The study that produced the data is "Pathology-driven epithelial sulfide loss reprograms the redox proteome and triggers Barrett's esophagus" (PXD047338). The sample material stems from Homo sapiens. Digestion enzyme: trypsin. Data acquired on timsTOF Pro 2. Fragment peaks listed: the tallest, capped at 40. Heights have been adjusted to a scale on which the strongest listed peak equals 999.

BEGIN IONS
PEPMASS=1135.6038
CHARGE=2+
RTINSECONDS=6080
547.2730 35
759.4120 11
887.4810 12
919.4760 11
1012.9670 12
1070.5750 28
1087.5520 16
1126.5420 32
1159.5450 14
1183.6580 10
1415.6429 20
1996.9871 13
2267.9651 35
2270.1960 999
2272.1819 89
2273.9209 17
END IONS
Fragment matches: 547.2730 is y5; 1070.5750 is y10; 1183.6580 is y11 +L
Proposed peptide: GKVASESVSLELPVDIVPDSTK 0.60
Measured neutral mass: 2269.193 Da